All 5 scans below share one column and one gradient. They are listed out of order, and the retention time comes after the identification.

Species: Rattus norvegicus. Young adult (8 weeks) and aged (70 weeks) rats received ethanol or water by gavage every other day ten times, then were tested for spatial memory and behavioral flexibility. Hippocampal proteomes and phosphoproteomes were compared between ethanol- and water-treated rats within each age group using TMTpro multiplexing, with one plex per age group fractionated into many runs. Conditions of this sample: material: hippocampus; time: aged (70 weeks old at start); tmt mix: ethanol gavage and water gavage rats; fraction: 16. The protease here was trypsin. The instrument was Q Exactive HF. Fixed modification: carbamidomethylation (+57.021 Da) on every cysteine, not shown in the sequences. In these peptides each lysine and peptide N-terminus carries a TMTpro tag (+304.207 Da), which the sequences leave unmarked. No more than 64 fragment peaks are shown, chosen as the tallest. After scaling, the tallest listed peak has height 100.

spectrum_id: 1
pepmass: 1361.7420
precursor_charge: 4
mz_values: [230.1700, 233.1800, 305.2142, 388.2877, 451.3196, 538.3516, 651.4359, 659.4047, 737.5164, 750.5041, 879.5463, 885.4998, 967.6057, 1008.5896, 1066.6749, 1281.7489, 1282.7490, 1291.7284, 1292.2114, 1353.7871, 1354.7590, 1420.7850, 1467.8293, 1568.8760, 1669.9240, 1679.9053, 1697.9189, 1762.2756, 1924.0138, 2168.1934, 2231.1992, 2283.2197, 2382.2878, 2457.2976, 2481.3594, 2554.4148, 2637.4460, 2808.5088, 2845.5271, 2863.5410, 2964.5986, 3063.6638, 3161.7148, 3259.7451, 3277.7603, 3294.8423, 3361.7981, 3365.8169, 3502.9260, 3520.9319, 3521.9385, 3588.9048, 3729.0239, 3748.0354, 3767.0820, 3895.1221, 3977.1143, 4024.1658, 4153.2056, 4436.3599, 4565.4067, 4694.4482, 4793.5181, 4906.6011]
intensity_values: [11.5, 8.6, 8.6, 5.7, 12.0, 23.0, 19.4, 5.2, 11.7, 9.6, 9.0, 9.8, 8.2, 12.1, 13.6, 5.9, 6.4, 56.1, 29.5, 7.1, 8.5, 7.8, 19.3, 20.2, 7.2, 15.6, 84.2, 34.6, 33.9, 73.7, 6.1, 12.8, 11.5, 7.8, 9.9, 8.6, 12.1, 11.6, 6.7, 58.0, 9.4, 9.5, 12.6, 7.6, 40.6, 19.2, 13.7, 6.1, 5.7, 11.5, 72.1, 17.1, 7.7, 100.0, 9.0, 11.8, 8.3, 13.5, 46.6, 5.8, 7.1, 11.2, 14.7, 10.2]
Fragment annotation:
* 451.32 = y(1)
* 538.35 = y(2)
* 651.44 = y(3)
* 750.50 = y(4)
* 879.55 = y(5)
* 1008.59 = y(6)
* 1420.79 = y(10)
* 2168.19 = y(14)
* 3294.84 = y(22)
* 3520.93 = y(24)
* 3977.11 = y(28)
* 737.52 = b(1)
* 967.61 = b(3)
* 1066.67 = b(4)
* 1282.75 = b(6)
* 1353.79 = b(7)
* 1467.83 = b(8)
* 1568.88 = b(9)
* 1697.92 = b(10)
* 1924.01 = b(12)
* 2808.51 = b(17)
* 2964.60 = b(19)
* 3063.66 = b(20)
* 3895.12 = b(25)
* 4024.17 = b(26)
* 4153.21 = b(27)
* 4436.36 = b(30)
* 4565.41 = b(31)
* 2283.22 = b(31)²⁺
* 4694.45 = b(32)
* 4793.52 = b(33)
* 4906.60 = b(34)
* 2845.53 = y(21)-NH3
* 3502.93 = y(24)-H2O
* 3729.02 = y(26)-H2O
* 1679.91 = b(10)-H2O
* 3259.75 = b(22)-NH3
* 1669.92 = a(10)
* 659.40 = int PEK
* 885.50 = int PEPEK
* 305.21 = tag ion
Peptide: KTEVSEANTEPEPEKPEGVVVNGKEEEPSVEEVLSK
Assignment confidence: 99%
Eluted at 67.0 min

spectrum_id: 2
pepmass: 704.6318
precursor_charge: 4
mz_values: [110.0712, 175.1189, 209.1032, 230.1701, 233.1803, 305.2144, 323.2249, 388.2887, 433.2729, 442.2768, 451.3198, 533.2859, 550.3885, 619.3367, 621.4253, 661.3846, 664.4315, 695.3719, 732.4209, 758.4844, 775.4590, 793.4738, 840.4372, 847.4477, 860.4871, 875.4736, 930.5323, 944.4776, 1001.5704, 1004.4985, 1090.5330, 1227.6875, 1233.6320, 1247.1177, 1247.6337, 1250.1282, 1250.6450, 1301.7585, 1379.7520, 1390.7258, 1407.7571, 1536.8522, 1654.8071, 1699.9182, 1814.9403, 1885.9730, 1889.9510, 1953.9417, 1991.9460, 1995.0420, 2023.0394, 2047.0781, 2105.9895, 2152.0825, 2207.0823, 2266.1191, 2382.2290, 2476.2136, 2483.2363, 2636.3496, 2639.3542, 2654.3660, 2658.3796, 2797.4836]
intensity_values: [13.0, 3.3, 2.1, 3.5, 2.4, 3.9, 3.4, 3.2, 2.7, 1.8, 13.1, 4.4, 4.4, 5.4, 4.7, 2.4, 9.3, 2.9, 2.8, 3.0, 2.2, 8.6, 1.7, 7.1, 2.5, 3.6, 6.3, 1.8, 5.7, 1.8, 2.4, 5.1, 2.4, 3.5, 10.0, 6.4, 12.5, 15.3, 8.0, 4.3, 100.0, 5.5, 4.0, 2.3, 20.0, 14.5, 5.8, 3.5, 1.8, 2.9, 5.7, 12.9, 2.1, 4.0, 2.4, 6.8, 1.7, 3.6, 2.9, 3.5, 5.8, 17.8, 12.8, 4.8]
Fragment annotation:
* 451.32 = y(1)
* 550.39 = y(2)
* 664.43 = y(3)
* 793.47 = y(4)
* 930.53 = y(5)
* 1001.57 = y(6)
* 695.37 = y(12)³⁺
* 433.27 = b(1)
* 619.34 = b(3)
* 732.42 = b(4)
* 847.45 = b(5)
* 1536.85 = b(8)
* 1699.92 = b(9)
* 1814.94 = b(10)
* 1885.97 = b(11)
* 2023.04 = b(12)
* 2152.08 = b(13)
* 2266.12 = b(14)
* 775.46 = y(4)-H2O
* 1995.04 = a(12)
* 840.44 = int EKYD
* 110.07 = immonium H
* 305.21 = tag ion
Peptide: QGELDQEKYDAHENVK
Assignment confidence: 99%
Eluted at 38.9 min

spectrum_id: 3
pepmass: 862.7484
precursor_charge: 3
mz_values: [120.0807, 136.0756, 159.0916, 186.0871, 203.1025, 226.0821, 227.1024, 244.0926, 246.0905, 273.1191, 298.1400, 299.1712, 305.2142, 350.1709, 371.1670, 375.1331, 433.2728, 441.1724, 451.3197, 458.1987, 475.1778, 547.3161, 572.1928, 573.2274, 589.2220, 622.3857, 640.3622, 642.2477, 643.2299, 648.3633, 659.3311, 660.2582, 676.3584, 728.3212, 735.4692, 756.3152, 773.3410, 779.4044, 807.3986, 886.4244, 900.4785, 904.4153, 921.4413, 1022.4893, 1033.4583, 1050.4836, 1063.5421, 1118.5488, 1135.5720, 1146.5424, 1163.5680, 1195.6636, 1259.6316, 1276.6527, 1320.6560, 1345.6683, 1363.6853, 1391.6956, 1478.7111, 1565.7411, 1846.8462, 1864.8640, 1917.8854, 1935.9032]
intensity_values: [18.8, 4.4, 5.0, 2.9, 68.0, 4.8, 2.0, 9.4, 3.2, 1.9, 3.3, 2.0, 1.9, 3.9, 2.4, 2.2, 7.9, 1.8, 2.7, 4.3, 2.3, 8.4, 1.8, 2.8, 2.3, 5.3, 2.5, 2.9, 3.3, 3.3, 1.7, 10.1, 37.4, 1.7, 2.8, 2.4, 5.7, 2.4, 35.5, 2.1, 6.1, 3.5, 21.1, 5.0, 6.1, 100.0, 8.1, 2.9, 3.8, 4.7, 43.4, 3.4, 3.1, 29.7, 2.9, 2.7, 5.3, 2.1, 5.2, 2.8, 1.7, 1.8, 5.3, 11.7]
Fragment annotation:
* 203.10 = y(2)
* 350.17 = y(3)
* 433.27 = b(1)
* 547.32 = b(2)
* 676.36 = b(3)
* 807.40 = b(4)
* 921.44 = b(5)
* 1050.48 = b(6)
* 1163.57 = b(7)
* 1276.65 = b(8)
* 1363.69 = b(9)
* 1478.71 = b(10)
* 1565.74 = b(11)
* 1864.86 = b(14)
* 1935.90 = b(15)
* 659.33 = b(3)-NH3
* 904.42 = b(5)-NH3
* 1033.46 = b(6)-NH3
* 1146.54 = b(7)-NH3
* 1259.63 = b(8)-NH3
* 1345.67 = b(9)-H2O
* 1846.85 = b(14)-H2O
* 1917.89 = b(15)-H2O
* 648.36 = a(3)
* 779.40 = a(4)
* 1022.49 = a(6)
* 1135.57 = a(7)
* 186.09 = int GQ
* 226.08 = int NE-H2O
* 244.09 = int NE
* 246.09 = int MN
* 273.12 = int SGQ
* 299.17 = int NAI
* 371.17 = int GQNA
* 375.13 = int NEM
* 120.08 = immonium F
* 305.21 = tag ion
Peptide: QNEMNELISDSGQNAITSFPS
Assignment confidence: 99%
Eluted at 92.9 min

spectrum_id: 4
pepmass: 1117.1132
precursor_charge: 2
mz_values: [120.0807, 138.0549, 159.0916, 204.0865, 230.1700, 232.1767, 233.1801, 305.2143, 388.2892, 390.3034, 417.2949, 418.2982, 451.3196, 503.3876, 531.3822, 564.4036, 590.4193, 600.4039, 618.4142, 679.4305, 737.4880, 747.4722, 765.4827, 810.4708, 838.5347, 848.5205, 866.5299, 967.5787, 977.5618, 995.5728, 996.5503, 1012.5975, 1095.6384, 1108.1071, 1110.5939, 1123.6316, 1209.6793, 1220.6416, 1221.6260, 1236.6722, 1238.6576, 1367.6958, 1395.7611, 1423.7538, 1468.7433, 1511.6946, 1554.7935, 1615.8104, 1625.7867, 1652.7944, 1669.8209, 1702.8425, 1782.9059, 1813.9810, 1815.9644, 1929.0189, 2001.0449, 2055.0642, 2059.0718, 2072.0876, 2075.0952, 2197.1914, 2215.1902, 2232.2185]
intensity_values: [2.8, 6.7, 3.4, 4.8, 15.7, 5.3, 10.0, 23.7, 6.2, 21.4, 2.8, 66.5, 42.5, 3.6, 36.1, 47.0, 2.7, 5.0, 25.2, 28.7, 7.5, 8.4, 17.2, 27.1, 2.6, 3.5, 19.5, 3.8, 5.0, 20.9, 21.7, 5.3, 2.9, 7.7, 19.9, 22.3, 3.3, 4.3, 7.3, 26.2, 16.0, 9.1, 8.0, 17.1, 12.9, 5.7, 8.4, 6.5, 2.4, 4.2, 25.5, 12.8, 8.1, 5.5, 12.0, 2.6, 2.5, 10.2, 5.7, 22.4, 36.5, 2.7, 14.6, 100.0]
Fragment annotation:
* 451.32 = y(1)
* 564.40 = y(2)
* 679.43 = y(3)
* 810.47 = y(4)
* 996.55 = y(5)
* 1110.59 = y(6)
* 1238.66 = y(7)
* 1367.70 = y(8)
* 1468.74 = y(9)
* 1615.81 = y(10)
* 1702.84 = y(11)
* 418.30 = b(1)
* 531.38 = b(2)
* 618.41 = b(3)
* 765.48 = b(4)
* 866.53 = b(5)
* 995.57 = b(6)
* 1123.63 = b(7)
* 1423.75 = b(9)
* 1554.79 = b(10)
* 1669.82 = b(11)
* 1782.91 = b(12)
* 1221.63 = y(7)-NH3
* 600.40 = b(3)-H2O
* 747.47 = b(4)-H2O
* 848.52 = b(5)-H2O
* 977.56 = b(6)-H2O
* 1220.64 = b(8)-NH3
* 1652.79 = b(11)-NH3
* 390.30 = a(1)
* 503.39 = a(2)
* 590.42 = a(3)
* 737.49 = a(4)
* 838.53 = a(5)
* 967.58 = a(6)
* 1095.64 = a(7)
* 1395.76 = a(9)
* 1108.11 = precursor-H2O²⁺
* 120.08 = immonium F
* 159.09 = immonium W
* 305.21 = tag ion
Peptide: LLSFTEQNWMDLK
Assignment confidence: 99%
Eluted at 98.5 min

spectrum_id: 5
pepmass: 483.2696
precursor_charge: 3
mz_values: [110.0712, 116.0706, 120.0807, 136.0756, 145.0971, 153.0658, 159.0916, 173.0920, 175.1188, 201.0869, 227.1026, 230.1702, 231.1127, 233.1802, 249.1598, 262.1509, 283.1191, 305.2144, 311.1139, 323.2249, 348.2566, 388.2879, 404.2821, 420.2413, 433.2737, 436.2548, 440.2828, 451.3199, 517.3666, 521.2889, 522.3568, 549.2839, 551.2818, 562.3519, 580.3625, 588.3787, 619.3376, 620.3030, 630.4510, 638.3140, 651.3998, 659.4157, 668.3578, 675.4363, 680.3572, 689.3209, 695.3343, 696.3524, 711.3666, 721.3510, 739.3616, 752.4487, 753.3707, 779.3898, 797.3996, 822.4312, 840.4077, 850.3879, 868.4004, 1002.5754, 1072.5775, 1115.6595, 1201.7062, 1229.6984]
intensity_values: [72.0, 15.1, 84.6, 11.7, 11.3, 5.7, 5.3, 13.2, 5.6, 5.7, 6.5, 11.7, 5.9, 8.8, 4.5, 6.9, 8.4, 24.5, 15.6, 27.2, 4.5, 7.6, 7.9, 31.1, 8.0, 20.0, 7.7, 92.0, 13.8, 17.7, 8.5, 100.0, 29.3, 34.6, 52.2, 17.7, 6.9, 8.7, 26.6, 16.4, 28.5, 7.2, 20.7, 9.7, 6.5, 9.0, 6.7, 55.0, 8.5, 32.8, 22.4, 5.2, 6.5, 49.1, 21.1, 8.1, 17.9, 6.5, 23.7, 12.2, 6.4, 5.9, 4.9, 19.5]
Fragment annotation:
* 451.32 = y(1)
* 580.36 = y(2)
* 651.40 = y(3)
* 752.45 = y(4)
* 420.24 = b(1)
* 549.28 = b(2)
* 696.35 = b(3)
* 797.40 = b(4)
* 562.35 = y(2)-H2O
* 779.39 = b(4)-H2O
* 521.29 = a(2)
* 668.36 = a(3)
* 145.10 = int TA-CO
* 173.09 = int TA
* 201.09 = int AE
* 120.08 = immonium F
* 305.21 = tag ion
Peptide: DEFTAEK
Assignment confidence: 99%
Eluted at 45.0 min